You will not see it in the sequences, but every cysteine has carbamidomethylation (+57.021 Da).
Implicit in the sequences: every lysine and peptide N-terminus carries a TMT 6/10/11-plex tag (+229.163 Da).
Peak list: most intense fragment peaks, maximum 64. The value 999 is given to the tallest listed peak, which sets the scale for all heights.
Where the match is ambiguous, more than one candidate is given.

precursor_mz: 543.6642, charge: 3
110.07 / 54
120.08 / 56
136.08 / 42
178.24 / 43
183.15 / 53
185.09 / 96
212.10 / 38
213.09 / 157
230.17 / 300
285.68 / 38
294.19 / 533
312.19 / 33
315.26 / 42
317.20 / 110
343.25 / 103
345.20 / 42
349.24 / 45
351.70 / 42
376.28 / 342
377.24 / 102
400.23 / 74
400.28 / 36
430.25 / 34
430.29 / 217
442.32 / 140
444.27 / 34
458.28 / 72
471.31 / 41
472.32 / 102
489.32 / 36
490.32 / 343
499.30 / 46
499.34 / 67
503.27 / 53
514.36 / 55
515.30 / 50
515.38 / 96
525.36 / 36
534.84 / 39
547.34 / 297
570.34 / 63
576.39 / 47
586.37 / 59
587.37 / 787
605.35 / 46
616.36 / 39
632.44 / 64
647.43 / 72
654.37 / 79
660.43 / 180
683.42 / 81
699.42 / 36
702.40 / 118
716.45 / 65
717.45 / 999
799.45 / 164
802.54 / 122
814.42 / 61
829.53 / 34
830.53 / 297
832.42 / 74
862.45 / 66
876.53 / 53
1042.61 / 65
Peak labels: 376.28 -> y1, 587.37 -> y3, 294.19 -> y3(2+), 702.40 -> y4, 351.70 -> y4(2+), 799.45 -> y5, 400.23 -> y5(2+), 570.34 -> y9(2+), 377.24 -> b1, 490.32 -> b2, 547.34 -> b3, 660.43 -> b4, 717.45 -> b5, 830.53 -> b6, 1042.61 -> b8, 285.68 -> y3-NH3(2+), 472.32 -> b2-H2O, 349.24 -> a1, 632.44 -> a4, 802.54 -> a6, 185.09 -> internal PD-CO, 212.10 -> internal PN, 213.09 -> internal PD, 120.08 -> Imm-F, 230.17 -> intact tag
Likeliest peptide: FIGIGLPDPNK (confidence 99%)
Molecular formula: C71[13C]8H127N15[15N]2O19; Monoisotopic mass: 1627.9703 Da; Mass error: +0.3 ppm; Explained intensity: 69%; Precursor neutral mass: 1627.971 Da; Peptide ends: one end was not made by the enzyme; Residues the ladder does not order: P9-N10

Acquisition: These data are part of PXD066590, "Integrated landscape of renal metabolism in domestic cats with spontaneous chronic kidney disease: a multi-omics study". Sample organism: Felis catus. Sample conditions: material: kidney medulla. The proteins underwent trypsin digestion. The instrument used was Orbitrap Fusion Lumos.